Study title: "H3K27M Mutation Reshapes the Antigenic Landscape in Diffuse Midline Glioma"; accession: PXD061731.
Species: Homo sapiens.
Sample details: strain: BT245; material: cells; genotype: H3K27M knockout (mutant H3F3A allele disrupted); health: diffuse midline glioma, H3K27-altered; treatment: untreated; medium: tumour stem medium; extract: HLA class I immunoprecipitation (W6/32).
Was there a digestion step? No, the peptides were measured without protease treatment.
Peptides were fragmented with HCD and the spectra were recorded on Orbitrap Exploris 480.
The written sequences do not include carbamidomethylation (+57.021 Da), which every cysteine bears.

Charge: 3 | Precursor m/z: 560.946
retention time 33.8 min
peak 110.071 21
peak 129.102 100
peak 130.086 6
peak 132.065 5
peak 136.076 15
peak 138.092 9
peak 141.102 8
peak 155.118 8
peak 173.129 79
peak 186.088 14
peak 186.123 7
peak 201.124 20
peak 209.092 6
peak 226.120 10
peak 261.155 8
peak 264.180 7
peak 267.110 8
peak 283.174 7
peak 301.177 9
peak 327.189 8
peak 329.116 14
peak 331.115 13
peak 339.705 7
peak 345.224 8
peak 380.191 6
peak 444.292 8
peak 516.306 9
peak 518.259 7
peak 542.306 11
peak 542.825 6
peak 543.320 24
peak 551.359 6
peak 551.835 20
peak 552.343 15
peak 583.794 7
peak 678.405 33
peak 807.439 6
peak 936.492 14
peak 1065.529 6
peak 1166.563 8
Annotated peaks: y3 345.224 | y4 444.292 | y6 678.405 | y6++ 339.705 | y7 807.439 | y8 936.492 | y9 1065.529 | y10 1166.563 | y10++ 583.794 | b2 201.124 | a2 173.129 | imm H 110.071
Leading candidate: SLGQETEEEPHVRVA
Est. probability: 99%
PTMs: none
Elemental formula: C70H113N21O27
Bond coverage: 8 of 14
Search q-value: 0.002
Organism: Homo sapiens
Order taken from the database: S1-L2, G3-E5, P10-H11, R13-A15